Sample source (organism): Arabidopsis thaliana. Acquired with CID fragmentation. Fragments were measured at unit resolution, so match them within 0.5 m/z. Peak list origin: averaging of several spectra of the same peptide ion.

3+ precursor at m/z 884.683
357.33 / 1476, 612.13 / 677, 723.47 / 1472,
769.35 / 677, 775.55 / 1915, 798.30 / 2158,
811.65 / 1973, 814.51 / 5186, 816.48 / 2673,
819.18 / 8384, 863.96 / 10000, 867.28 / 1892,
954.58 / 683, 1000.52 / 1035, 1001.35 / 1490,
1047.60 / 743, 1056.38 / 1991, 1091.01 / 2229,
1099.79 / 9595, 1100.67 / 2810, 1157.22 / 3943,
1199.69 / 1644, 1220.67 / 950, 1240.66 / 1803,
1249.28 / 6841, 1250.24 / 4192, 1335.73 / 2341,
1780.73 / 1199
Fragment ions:
1099.79 → y18-H3PO4++
1157.22 → y19-H3PO4++
798.30 → y19-H2O+++
1056.38 → y17-NH3++ or y17-H2O++
775.55 → y6
1001.35 → y8-H2O
357.33 → b3
723.47 → y12-H2O++
1000.52 → y16++
1220.67 → b10-H3PO4
954.58 → b16-H3PO4++
Rank 1: [+28.0313]-GK[+28.0313]DS[+79.9663]EDEYEEDAEEDEEERGK[+28.0313]
Conf.: more likely than not
Also possible: [+28.0313]-GK[+28.0313]DSEDEY[+79.9663]EEDAEEDEEERGK[+28.0313] (less likely)
Protein: Protein LEO1 homolog (VIP4, Q9FNQ0) | Protein positions: 545-565